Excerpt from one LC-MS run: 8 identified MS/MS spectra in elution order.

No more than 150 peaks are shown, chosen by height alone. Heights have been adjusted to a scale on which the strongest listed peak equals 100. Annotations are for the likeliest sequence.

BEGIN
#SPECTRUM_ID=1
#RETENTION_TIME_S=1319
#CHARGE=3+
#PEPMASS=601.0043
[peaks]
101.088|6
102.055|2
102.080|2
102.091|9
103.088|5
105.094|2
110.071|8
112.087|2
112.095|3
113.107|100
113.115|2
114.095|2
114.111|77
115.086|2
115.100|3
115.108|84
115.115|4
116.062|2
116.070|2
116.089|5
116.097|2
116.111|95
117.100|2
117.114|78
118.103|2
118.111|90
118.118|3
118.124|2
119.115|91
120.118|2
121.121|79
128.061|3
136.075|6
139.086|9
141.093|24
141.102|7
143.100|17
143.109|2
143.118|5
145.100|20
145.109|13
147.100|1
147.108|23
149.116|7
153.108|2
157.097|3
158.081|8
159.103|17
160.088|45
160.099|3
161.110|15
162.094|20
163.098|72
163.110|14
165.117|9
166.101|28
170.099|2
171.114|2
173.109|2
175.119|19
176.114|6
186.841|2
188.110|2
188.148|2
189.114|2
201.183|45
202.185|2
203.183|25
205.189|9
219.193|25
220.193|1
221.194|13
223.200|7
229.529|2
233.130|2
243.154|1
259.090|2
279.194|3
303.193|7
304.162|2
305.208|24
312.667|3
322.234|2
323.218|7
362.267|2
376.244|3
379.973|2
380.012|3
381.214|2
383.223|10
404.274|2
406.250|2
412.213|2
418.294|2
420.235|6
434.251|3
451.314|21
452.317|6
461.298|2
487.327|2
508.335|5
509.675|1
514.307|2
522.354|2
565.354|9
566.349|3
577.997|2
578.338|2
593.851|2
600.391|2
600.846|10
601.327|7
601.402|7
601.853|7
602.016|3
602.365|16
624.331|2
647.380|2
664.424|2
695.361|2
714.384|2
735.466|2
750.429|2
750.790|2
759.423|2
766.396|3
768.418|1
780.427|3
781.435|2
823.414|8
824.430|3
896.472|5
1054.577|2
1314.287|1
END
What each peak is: 102.055: immonium E; 113.107: reporter; 113.115: reporter; 114.111: reporter; 115.108: reporter; 115.115: reporter; 116.111: reporter; 117.114: reporter; 118.103: reporter; 118.111: reporter; 118.118: reporter; 119.115: reporter; 120.118: reporter; 121.121: reporter; 305.208: whole tag; 406.250: b1; 451.314: y1; 452.317: y1 iso1; 565.354: y2; 624.331: b3; 664.424: y3; 695.361: b4; 735.466: y4; 759.423: b6-CH4SO; 766.396: b5; 823.414: b6
Top hit: [iTRAQ8plex]-TAM[Oxidation]AAGIEAVNK[iTRAQ8plex] selected as M+1 - 85%

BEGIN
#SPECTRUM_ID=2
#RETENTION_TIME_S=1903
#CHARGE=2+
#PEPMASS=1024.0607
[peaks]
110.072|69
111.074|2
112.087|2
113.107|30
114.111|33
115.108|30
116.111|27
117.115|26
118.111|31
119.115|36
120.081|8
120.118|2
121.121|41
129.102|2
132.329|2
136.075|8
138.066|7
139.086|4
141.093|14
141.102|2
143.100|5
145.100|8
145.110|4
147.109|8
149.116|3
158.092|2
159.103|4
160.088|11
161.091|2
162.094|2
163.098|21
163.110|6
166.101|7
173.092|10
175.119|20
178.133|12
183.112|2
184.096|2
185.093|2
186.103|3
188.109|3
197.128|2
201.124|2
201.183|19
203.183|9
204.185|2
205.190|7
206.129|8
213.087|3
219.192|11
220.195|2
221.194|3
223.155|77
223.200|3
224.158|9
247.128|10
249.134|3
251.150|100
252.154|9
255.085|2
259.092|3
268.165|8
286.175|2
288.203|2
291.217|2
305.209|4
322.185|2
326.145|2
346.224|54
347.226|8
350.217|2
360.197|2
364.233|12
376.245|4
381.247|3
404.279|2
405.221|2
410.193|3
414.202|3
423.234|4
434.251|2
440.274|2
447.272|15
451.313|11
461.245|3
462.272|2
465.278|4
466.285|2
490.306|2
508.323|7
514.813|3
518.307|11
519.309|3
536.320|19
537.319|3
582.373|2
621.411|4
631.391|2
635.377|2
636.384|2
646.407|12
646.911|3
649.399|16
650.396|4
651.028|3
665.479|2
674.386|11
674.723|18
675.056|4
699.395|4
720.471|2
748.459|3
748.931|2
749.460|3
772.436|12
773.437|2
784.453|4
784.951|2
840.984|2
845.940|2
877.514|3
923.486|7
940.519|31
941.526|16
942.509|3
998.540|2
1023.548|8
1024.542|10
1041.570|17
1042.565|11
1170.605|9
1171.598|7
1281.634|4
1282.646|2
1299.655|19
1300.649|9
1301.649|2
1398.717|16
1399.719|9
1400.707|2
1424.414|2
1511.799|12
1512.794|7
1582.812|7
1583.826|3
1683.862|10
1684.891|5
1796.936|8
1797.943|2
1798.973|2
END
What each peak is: 110.072: immonium H; 111.074: immonium H iso1; 112.087: immonium R-NH3; 113.107: reporter; 114.111: reporter; 115.108: reporter; 116.111: reporter; 117.115: reporter; 118.111: reporter; 119.115: reporter; 120.118: reporter; 121.121: reporter; 158.092: y1-NH3; 173.092: int TA; 175.119: y1; 223.155: a2; 224.158: a2 iso1; 251.150: b2; 252.154: b2 iso1; 259.092: int EE; 268.165: int LTA-H2O; 286.175: int LTA; 346.224: b3-H2O; 347.226: b3-H2O iso1; 360.197: y3; 364.233: b3; 447.272: b4-H2O; 461.245: y4; 465.278: b4; 466.285: b4 iso1; 508.323: a5; 518.307: b5-H2O; 519.309: b5-H2O iso1; 536.320: b5; 537.319: b5 iso1; 621.411: a6; 631.391: b6-H2O; 649.399: b6; 650.396: b6 iso1; 720.471: a7; 748.459: b7; 749.460: b7 iso1; 772.436: y7; 773.437: y7 iso1; 877.514: b8; 923.486: y9-NH3; 940.519: y9; 941.526: y9 iso1; 1041.570: y10; 1042.565: y10 iso1; 1170.605: y11; 1171.598: y11 iso1; 1281.634: y12-H2O; 1282.646: y12-H2O iso1; 1299.655: y12; 1300.649: y12 iso1; 1301.649: y12 iso2; 1398.717: y13; 1399.719: y13 iso1; 1511.799: y14; 1512.794: y14 iso1; 1582.812: y15; 1583.826: y15 iso1; 1683.862: y16; 1796.936: y17; 1797.943: y17 iso1
Top hit: HLLTALVEETPAPTITANR - 99%

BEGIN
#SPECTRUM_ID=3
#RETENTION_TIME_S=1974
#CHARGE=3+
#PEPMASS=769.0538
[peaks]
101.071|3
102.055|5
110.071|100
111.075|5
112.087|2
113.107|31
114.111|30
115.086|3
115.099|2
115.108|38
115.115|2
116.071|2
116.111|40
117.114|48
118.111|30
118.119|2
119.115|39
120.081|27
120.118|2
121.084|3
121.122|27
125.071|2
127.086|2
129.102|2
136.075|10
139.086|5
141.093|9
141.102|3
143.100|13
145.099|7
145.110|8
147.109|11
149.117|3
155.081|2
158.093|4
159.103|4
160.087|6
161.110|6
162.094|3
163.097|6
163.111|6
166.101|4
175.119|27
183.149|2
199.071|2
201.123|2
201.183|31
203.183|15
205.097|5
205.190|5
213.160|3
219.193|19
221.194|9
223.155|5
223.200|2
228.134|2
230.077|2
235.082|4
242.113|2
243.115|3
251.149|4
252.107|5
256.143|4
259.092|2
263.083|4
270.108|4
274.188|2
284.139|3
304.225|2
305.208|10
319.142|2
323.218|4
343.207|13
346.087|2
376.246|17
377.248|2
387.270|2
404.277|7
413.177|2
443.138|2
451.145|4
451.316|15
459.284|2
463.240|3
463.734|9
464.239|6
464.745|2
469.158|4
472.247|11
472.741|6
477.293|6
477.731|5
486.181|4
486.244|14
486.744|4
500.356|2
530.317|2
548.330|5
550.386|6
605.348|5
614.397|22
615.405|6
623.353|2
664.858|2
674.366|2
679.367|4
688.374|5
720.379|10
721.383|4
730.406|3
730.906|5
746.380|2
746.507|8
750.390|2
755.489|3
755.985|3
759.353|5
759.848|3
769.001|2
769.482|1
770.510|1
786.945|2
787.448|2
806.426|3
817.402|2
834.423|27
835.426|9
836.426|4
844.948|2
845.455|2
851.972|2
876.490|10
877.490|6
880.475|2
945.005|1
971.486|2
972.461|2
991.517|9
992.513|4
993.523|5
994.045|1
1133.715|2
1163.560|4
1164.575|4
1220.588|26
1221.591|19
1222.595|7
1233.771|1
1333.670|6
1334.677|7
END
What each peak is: 110.071: immonium H; 111.075: immonium H iso1; 112.087: immonium R-NH3; 113.107: reporter; 114.111: reporter; 115.108: reporter; 115.115: reporter; 116.111: reporter; 117.114: reporter; 118.111: reporter; 118.119: reporter; 119.115: reporter; 120.118: reporter; 121.122: reporter; 158.093: y1-NH3; 175.119: y1; 213.160: int LV; 223.155: int HL-CO; 228.134: int NL; 230.077: int N[Deamidated]N; 251.149: int HL; 252.107: int NH; 274.188: y2; 376.246: b1; 377.248: b1 iso1; 387.270: y3; 459.284: b2-H2O; 477.293: b2; 477.731: b7-NH3²⁺; 486.244: b7²⁺; 486.744: b7²⁺ iso1; 500.356: y4; 530.317: b3-H2O; 548.330: b3; 605.348: b4; 614.397: y5; 615.405: y5 iso1; 720.379: b5; 721.383: b5 iso1; 806.426: a6; 817.402: b6-NH3; 834.423: b6; 835.426: b6 iso1; 836.426: b6 iso2; 876.490: y7; 877.490: y7 iso1; 971.486: b7; 991.517: y8; 992.513: y8 iso1; 993.523: y8 iso2; 1163.560: y10; 1220.588: y11; 1221.591: y11 iso1; 1222.595: y11 iso2; 1333.670: y12; 1334.677: y12 iso1
Top hit: [iTRAQ8plex]-ATAGN[Deamidated]NHLGGDDFDNLLVR selected as M+1 - 85%; [iTRAQ8plex]-ATAGNN[Deamidated]HLGGDDFDNLLVR selected as M+1 - 5%

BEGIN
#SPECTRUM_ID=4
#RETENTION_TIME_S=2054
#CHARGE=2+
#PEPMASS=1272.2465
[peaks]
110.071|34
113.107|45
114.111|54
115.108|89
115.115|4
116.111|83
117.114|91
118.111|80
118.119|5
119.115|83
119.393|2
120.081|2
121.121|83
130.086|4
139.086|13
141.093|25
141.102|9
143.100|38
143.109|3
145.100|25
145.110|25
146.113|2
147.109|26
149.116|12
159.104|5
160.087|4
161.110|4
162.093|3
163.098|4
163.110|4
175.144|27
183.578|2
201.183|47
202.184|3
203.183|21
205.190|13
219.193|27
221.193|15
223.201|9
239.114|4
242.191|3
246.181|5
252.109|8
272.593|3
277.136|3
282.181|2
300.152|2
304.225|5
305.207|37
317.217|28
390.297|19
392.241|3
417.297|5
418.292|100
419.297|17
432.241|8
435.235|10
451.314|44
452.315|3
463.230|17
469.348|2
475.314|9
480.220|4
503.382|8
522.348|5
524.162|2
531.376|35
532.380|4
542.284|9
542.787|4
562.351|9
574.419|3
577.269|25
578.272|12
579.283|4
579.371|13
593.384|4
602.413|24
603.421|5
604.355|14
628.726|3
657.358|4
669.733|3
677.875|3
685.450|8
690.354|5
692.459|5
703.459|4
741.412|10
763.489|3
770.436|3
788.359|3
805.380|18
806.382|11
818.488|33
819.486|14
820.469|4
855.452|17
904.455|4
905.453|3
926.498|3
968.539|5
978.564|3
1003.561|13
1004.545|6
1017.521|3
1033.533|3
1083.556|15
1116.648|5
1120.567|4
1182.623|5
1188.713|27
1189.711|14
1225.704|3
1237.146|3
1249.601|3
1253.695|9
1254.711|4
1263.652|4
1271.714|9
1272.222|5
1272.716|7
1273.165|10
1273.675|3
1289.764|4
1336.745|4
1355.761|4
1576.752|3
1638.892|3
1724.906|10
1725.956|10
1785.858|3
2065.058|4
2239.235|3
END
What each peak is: 110.071: immonium H; 113.107: reporter; 114.111: reporter; 115.108: reporter; 115.115: reporter; 116.111: reporter; 117.114: reporter; 118.111: reporter; 118.119: reporter; 119.115: reporter; 121.121: reporter; 305.207: whole tag; 390.297: a1; 418.292: b1; 419.297: b1 iso1; 451.314: y1; 452.315: y1 iso1; 503.382: a2; 531.376: b2; 532.380: b2 iso1; 562.351: y2-NH3; 574.419: a3; 579.371: y2; 602.413: b3; 603.421: b3 iso1; 677.875: b10²⁺; 685.450: b4-H2O; 692.459: y3; 703.459: b4; 763.489: y4; 818.488: b5; 819.486: b5 iso1; 1003.561: b7; 1116.648: b8; 1188.713: y8; 1189.711: y8 iso1; 1225.704: a9; 1253.695: b9; 1289.764: y9; 1336.745: b10-H2O
Top hit: [iTRAQ8plex]-ILATN[Deamidated]GQIHTPLSQALQK[iTRAQ8plex] selected as M+1 - 85%

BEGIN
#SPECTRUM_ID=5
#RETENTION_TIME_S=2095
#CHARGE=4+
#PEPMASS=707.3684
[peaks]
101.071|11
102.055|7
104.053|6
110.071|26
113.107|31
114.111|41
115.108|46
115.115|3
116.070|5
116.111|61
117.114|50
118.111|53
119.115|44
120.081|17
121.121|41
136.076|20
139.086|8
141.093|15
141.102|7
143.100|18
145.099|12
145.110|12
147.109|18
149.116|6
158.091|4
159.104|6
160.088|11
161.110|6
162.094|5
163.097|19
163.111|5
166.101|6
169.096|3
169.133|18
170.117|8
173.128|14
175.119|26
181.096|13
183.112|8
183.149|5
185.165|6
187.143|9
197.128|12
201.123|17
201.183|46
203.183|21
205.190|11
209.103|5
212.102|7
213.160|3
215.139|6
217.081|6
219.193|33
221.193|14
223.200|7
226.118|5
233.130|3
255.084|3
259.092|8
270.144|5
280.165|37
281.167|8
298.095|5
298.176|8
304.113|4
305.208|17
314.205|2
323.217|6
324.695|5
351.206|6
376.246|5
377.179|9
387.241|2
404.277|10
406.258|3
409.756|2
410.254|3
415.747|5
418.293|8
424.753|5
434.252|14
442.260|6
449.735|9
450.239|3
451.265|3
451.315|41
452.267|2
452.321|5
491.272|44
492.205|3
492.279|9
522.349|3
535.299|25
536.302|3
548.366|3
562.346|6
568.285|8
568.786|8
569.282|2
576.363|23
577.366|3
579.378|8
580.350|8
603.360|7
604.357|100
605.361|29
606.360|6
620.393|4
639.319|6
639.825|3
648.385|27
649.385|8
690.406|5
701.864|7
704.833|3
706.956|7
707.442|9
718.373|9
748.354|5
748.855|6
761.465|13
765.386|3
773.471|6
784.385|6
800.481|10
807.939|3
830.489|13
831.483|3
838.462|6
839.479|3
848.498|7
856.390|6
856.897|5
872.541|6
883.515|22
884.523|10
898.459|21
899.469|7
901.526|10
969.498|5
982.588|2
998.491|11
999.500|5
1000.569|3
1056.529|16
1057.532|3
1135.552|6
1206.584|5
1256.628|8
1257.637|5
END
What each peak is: 101.071: immonium Q; 102.055: immonium E; 104.053: immonium M; 110.071: immonium H; 113.107: reporter; 114.111: reporter; 115.108: reporter; 115.115: reporter; 116.111: reporter; 117.114: reporter; 118.111: reporter; 119.115: reporter; 121.121: reporter; 280.165: int PVT-H2O; 281.167: int PVT-H2O iso1; 298.176: int PVT; 304.113: int TDS; 305.208: whole tag; 314.205: int TVI; 406.258: a1; 434.252: b1; 451.315: y1; 452.321: y1 iso1; 491.272: b2; 492.279: b2 iso1; 562.346: y2-NH3; 568.285: y6²⁺; 568.786: y6²⁺ iso1; 576.363: a3; 577.366: a3 iso1; 579.378: y2; 604.357: b3; 605.361: b3 iso1; 606.360: b3 iso2; 639.319: y8²⁺; 639.825: y8²⁺ iso1; 690.406: y3-NH3; 704.833: y9²⁺; 748.354: y10²⁺; 748.855: y10²⁺ iso1; 800.481: b5; 838.462: y4; 856.390: y12²⁺; 856.897: y12²⁺ iso1; 883.515: b6-H2O; 884.523: b6-H2O iso1; 901.526: b6; 982.588: b7-H2O; 998.491: y5; 999.500: y5 iso1; 1135.552: y6; 1206.584: y7
Top hit: [iTRAQ8plex]-EGIPVTVITDSMAAHC[Carbamidomethyl]MQQK[iTRAQ8plex] selected as M+2 - 99%

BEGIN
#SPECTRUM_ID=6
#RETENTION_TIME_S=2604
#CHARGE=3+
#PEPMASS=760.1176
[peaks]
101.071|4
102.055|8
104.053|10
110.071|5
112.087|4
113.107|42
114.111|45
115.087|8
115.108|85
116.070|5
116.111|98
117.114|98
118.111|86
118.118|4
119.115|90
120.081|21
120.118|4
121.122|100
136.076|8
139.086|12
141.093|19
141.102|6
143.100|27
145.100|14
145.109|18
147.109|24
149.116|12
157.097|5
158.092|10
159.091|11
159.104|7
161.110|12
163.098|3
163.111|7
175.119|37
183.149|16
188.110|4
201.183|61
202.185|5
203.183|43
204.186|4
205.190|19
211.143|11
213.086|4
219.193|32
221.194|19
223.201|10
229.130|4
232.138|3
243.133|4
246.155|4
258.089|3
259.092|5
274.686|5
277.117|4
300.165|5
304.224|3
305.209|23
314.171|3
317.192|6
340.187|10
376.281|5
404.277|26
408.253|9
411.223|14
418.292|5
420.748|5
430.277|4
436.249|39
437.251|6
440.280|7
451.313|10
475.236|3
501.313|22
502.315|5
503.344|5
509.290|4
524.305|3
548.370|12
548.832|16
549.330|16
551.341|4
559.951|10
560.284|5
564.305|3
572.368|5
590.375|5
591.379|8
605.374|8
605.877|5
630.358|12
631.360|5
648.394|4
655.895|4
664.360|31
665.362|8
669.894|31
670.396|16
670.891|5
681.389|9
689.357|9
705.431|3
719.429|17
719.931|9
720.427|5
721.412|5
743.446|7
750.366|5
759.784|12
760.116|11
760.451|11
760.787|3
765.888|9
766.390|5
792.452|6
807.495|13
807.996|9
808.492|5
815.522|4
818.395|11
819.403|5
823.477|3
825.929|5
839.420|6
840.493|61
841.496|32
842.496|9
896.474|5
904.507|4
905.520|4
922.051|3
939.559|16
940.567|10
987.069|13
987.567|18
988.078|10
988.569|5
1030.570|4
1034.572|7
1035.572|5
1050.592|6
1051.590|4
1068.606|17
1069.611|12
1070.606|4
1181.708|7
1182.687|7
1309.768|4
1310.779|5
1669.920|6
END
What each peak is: 102.055: immonium E; 104.053: immonium M; 112.087: immonium R-NH3; 113.107: reporter; 114.111: reporter; 115.108: reporter; 116.111: reporter; 117.114: reporter; 118.111: reporter; 118.118: reporter; 119.115: reporter; 120.118: reporter; 121.122: reporter; 158.092: y1-NH3; 175.119: y1; 229.130: y2-NH3; 246.155: y2; 300.165: y3-NH3; 305.209: whole tag; 314.171: int IEA; 317.192: y3; 340.187: int PIE; 408.253: a1; 411.223: int PIEA; 420.748: y8²⁺; 430.277: y4; 436.249: b1; 437.251: b1 iso1; 501.313: y5; 502.315: y5 iso1; 524.305: int PIEAI; 548.832: b4²⁺; 549.330: b2; 605.374: b5²⁺; 605.877: b5²⁺ iso1; 630.358: y6; 631.360: y6 iso1; 664.360: b3; 665.362: b3 iso1; 669.894: b6²⁺; 670.396: b6²⁺ iso1; 670.891: b6²⁺ iso2; 719.429: b7²⁺; 719.931: b7²⁺ iso1; 720.427: b7²⁺ iso2; 743.446: y7; 759.784: parent³⁺; 760.116: parent³⁺ iso1; 760.451: parent³⁺ iso2; 760.787: parent³⁺ iso3; 807.495: y12²⁺; 807.996: y12²⁺ iso1; 808.492: y12²⁺ iso2; 823.477: y8-NH3; 840.493: y8; 841.496: y8 iso1; 842.496: y8 iso2; 939.559: y9; 940.567: y9 iso1; 1050.592: y10-H2O; 1051.590: y10-H2O iso1; 1068.606: y10; 1069.611: y10 iso1; 1070.606: y10 iso2
Top hit: [iTRAQ8plex]-MLDK[iTRAQ8plex]IEVPIEAIAAR selected as M+1 - 99%

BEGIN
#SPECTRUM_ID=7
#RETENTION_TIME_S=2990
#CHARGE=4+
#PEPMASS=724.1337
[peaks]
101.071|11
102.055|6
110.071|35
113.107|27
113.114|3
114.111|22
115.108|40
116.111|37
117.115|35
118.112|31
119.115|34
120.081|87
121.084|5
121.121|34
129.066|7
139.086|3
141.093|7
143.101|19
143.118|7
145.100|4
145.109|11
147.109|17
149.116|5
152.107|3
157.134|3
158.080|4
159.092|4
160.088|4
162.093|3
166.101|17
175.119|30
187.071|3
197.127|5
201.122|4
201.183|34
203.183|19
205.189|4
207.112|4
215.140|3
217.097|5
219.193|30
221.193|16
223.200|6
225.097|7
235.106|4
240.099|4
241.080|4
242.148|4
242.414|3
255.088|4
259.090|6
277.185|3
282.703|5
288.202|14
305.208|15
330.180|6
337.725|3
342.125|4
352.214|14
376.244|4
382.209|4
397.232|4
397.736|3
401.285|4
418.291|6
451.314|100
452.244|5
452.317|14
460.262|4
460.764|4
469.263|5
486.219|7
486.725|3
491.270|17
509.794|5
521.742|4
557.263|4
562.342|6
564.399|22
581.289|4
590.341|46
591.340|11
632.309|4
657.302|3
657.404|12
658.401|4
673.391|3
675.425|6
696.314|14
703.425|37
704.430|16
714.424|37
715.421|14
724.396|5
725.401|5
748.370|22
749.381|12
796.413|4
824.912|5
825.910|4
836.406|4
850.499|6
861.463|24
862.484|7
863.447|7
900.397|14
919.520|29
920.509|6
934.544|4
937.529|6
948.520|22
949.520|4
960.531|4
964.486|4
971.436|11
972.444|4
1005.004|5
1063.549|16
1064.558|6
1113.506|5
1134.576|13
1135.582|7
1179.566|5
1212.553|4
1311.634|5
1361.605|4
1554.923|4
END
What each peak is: 101.071: immonium Q; 102.055: immonium E; 110.071: immonium H; 113.107: reporter; 113.114: reporter; 114.111: reporter; 115.108: reporter; 116.111: reporter; 117.115: reporter; 118.112: reporter; 119.115: reporter; 121.121: reporter; 242.148: int AAV; 282.703: y2²⁺; 305.208: whole tag; 451.314: y1; 452.244: b1; 452.317: y1 iso1; 564.399: y2; 581.289: b2; 675.425: y3-NH3; 696.314: b3; 824.912: b13²⁺; 836.406: b5-CH4SO; 900.397: b5; 971.436: b6; 972.444: b6 iso1; 1113.506: b8; 1311.634: b10
Top hit: [iTRAQ8plex]-M[Oxidation]EDFGAAAVVLHSFFEEQIK[iTRAQ8plex] selected as M+1 - 98%

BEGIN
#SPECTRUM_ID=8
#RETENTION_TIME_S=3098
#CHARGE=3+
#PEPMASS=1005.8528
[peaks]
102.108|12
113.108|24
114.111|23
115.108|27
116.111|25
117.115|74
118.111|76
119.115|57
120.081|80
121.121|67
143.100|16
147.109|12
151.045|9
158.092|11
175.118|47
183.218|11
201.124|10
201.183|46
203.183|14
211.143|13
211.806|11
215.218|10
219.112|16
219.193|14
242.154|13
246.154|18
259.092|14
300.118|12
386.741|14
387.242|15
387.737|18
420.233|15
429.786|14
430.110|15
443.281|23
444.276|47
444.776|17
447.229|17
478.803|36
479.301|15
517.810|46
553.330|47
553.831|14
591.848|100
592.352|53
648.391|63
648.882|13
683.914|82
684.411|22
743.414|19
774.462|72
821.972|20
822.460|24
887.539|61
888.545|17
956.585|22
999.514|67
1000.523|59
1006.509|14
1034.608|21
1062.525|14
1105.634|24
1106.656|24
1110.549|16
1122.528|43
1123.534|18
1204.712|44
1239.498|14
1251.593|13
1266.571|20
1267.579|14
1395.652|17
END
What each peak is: 113.108: reporter; 114.111: reporter; 115.108: reporter; 116.111: reporter; 117.115: reporter; 118.111: reporter; 119.115: reporter; 121.121: reporter; 158.092: y1-NH3; 175.118: y1; 774.462: b5; 887.539: b6; 888.545: b6 iso1; 999.514: parent-H2O³⁺; 1034.608: b7; 1105.634: b8; 1122.528: y10; 1123.534: y10 iso1; 1204.712: b9; 1266.571: y12; 1267.579: y12 iso1
Top hit: [iTRAQ8plex]-LAGEVIFAVTDTVGAGSPASQAAMQYR selected as M+1 - 90%

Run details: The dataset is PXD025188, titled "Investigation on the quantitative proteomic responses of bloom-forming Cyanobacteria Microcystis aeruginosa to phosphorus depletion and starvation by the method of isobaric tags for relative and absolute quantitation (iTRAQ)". Origin (species): Microcystis aeruginosa. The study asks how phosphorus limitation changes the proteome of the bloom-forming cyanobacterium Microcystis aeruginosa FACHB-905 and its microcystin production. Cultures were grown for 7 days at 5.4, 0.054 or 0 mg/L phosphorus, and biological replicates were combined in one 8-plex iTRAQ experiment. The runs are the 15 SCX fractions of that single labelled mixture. Recorded for this sample: strain: FACHB-905; material: cells; medium: BG-11 with varied phosphorus; time: 7 days; mixed conditions: phosphorus 5.4 mg/L (2 replicates), 0.054 mg/L (3 replicates), 0 mg/L (3 replicates); fraction: SCX fraction 10. Protease for the digest: trypsin. Fragmentation: HCD; instrument: Q Exactive HF.